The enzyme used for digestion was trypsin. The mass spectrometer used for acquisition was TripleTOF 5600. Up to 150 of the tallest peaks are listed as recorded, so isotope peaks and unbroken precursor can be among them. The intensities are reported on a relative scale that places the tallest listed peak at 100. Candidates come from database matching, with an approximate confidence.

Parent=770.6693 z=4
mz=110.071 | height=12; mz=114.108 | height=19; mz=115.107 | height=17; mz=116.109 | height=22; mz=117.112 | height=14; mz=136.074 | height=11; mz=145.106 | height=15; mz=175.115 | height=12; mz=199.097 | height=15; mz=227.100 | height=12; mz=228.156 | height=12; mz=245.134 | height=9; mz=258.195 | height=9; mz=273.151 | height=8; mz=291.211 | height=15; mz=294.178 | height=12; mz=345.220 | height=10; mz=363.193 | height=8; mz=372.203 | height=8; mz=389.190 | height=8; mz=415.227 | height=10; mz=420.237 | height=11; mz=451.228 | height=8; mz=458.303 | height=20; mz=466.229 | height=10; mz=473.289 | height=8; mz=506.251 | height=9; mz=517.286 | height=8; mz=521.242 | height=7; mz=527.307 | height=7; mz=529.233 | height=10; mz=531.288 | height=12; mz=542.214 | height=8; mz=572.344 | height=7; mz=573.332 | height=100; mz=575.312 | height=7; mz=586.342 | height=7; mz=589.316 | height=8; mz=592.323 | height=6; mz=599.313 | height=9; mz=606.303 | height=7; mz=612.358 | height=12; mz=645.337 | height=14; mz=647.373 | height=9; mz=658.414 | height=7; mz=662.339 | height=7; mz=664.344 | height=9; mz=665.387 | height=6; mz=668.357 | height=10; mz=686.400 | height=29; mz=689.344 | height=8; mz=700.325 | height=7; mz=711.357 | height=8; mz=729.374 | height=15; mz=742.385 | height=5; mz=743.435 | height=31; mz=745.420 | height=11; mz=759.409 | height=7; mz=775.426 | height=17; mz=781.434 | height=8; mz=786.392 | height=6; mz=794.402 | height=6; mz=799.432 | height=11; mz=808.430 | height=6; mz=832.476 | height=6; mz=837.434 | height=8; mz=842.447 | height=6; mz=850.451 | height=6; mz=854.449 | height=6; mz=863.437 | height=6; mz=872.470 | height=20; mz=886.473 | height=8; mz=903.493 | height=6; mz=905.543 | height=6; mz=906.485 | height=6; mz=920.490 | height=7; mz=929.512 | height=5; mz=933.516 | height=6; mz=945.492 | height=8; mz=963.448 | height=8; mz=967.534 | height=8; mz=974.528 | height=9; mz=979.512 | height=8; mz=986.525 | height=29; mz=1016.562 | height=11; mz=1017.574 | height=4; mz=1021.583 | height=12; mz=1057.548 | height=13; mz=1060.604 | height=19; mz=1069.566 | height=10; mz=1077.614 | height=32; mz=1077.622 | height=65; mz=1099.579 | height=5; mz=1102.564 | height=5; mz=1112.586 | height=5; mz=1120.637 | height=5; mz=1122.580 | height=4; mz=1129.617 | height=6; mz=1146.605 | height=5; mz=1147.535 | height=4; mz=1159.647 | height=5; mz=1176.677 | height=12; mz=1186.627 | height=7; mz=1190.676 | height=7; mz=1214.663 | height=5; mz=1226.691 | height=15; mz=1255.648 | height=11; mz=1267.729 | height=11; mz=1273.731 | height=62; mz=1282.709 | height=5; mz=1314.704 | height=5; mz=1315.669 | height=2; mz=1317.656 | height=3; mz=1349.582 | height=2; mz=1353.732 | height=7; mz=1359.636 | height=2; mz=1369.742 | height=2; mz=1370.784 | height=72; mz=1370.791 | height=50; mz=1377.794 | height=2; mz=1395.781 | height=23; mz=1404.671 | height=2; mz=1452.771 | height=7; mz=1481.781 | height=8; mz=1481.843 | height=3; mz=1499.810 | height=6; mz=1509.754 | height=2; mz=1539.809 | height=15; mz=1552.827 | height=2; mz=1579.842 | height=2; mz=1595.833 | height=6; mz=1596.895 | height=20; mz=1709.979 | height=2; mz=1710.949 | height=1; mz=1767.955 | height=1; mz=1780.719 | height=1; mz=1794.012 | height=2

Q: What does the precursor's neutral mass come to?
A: A neutral mass of 3078.648 Da follows from (m/z − 1.00728) × 4.

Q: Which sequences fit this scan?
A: (+144.10)-LSLDIGEGGAESPLPEPPVPLK(+144.10)EYQR
Confidence: 99%
Other candidates: none

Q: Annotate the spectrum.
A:
m/z 114.108: reporter ion
m/z 115.107: reporter ion
m/z 116.109: reporter ion
m/z 117.112: reporter ion
m/z 136.074: imm. Y
m/z 175.115: y1
m/z 258.195: b1
m/z 294.178: int PPV
m/z 345.220: b2
m/z 458.303: b3
m/z 466.229: y3
m/z 573.332: b4
m/z 743.435: b6
m/z 850.451: y5-NH3
m/z 872.470: b7
m/z 903.493: int PLK(+144.10)EYQ
m/z 929.512: b8
m/z 986.525: b9
m/z 1057.548: b10
m/z 1060.604: y7-NH3
m/z 1077.614: y7
m/z 1159.647: y8-NH3
m/z 1176.677: y8
m/z 1186.627: b11
m/z 1255.648: b12-H2O
m/z 1273.731: y9
m/z 1353.732: y10-NH3
m/z 1370.791: y10
m/z 1499.810: y11
m/z 1579.842: y12-NH3
m/z 1596.895: y12
m/z 1709.979: y13

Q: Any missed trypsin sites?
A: 1 (after K22).